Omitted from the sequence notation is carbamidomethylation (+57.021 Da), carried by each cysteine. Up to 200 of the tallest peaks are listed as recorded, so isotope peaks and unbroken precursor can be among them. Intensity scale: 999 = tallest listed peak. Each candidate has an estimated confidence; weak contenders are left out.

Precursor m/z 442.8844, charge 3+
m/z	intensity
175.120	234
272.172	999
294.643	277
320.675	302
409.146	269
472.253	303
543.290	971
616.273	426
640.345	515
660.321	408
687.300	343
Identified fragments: 175.120 (y_1+ +R), 272.172 (y_2+ +P), 472.253 (y_4+ +AE), 543.290 (y_5+ +A), 640.345 (y_6+ +P), 320.675 (y_6++), 616.273 (b_6+), 687.300 (b_7+ +A)
Leading candidate: ADRDSAAPAAEPR [99%]
Formula: C53H87N19O21
Monoisotopic mass: 1325.6324 Da
Intensity explained: 81%
Cleavages seen: 6 of 12
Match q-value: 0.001
Protein match: ATP-dependent RNA helicase, DEAD/DEAH box family (SPO3833, Q5LLT8)
Order taken from the database: A1-A6, A10-E11

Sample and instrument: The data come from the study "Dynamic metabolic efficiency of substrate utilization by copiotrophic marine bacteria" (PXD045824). The study covers Alteromonas macleodii and Ruegeria pomeroyi DSS-3. The protease here was trypsin. Mass spectrometer used: Orbitrap Fusion.